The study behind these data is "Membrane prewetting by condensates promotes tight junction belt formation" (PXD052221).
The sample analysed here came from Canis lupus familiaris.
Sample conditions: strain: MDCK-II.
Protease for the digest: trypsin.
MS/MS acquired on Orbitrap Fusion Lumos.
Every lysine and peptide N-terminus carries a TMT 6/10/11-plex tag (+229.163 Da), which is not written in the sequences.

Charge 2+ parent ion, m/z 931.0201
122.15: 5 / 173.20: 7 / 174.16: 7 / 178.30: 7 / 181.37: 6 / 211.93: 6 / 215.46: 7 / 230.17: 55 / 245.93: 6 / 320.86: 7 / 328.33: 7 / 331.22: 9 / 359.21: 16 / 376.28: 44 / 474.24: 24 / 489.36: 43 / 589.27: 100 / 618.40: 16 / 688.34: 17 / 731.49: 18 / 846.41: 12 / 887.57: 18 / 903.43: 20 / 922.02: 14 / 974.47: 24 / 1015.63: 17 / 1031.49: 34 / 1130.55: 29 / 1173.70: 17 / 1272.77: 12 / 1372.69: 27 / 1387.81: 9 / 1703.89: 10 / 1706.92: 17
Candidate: EDDVGTGAGVLEIK
How sure: very high, 99%
Modifications: only the fixed ones; Mass error: +0.6 ppm; Matched intensity: 86%; Bond coverage: 12 of 13; Protein match: T-complex protein 1 subunit gamma (CCT3, A0A8C0T730); Residues whose order the peaks leave open: G5-T6
Matched peaks: 589.27 is b3, 230.17 is whole tag, 376.28 is y1, 489.36 is y2, 1031.49 is b9, 1130.55 is b10, 1372.69 is b12, 474.24 is b2, 974.47 is b8, 903.43 is b7, 731.49 is y4, 887.57 is y6, 688.34 is b4, 1173.70 is y10, 1015.63 is y8, 359.21 is b1, 618.40 is y3, 922.02 is precursor-H2O++, 846.41 is b6, 1272.77 is y11, 1387.81 is y12, 331.22 is a1